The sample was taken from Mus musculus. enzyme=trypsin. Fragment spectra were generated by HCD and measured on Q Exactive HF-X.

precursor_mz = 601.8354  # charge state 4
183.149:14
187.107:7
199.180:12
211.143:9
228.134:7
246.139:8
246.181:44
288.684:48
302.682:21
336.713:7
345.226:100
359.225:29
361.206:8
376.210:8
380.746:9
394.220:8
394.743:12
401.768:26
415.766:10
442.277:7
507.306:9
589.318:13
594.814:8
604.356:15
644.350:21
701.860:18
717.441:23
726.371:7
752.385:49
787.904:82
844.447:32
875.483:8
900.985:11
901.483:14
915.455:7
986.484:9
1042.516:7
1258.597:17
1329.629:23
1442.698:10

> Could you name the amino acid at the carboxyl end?
K, that is, lysine.

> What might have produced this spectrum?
{"HGKAPILIATDVASRGLDVEDVK": 0.99}

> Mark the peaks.
internal-PI-CO at 183.149, internal-PI at 211.143, b5 2+ at 246.139, y2 at 246.181, b6 2+ at 302.682, b7 2+ at 359.225, y3 at 361.206, b4-H2O at 376.210, b4 at 394.220, b8 2+ at 415.766, b9-H2O 2+ at 442.277, y5 at 589.318, y11 2+ at 594.814, b6 at 604.356, y12 2+ at 644.350, y13 2+ at 701.860, b7 at 717.441, y14 2+ at 752.385, y15 2+ at 787.904, y16 2+ at 844.447, y17 2+ at 900.985, y17 2+ isotope at 901.483

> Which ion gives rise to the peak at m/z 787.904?
m/z 787.904 is labelled y15 2+, which refers to the last 15 residues (ATDVASRGLDVEDVK), charge 2+.

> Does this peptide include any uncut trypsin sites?
2 skipped, after K3 and R15.

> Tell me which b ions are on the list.
b4, b5, b6, b7 and b8.